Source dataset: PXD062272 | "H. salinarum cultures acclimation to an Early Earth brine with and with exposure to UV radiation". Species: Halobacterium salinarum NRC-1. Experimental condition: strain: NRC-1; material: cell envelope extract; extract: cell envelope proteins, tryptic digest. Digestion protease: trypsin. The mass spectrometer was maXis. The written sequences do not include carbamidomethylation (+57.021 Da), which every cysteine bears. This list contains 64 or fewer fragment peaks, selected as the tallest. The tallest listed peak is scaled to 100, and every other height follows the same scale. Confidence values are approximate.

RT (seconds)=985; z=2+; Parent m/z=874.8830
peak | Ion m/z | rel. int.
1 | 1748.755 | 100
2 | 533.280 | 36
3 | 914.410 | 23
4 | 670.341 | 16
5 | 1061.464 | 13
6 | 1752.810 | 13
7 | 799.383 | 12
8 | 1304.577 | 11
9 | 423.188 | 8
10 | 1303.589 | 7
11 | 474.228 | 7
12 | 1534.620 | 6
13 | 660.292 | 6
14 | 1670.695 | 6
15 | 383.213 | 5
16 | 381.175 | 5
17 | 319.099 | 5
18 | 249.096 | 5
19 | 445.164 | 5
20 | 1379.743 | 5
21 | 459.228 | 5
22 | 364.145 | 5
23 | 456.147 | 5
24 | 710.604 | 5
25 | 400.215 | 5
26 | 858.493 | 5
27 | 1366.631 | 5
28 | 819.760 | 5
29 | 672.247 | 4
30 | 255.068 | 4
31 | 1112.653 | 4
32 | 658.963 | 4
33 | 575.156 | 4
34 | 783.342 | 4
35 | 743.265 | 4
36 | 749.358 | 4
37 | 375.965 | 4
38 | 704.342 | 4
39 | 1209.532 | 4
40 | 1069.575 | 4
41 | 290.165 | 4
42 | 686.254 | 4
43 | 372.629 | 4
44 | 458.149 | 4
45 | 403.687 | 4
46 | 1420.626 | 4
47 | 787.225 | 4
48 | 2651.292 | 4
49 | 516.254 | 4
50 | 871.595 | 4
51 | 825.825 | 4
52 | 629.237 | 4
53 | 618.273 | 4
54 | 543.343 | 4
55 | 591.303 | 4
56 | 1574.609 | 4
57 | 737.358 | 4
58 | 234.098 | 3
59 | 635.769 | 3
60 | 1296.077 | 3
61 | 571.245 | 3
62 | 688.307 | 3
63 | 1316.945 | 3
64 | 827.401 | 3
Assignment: LTDDGWFDEHPNFR (confident, 99%)
Elemental formula: C79H105N21O25
Error: -4.3 ppm
Explained intensity: 47%
Backbone bonds with an ion: 7 of 13
Protein match: ABC-type transport system periplasmic substrate-binding protein (Probable substrateglycerol-3-phosphate) (ugpB, Q9HHQ8)
Location: 380-393
Neutral mass: 1747.751 Da
Order not shown by the fragments: L1-T2, G5-W6, P11-R14
Fragment assignments: 533.280 = y4 | 670.341 = y5 | 799.383 = y6 | 914.410 = y7 | 1061.464 = y8 | 1304.577 = y10 | 1534.620 = y12 | 516.254 = y4-NH3 | 1748.755 = p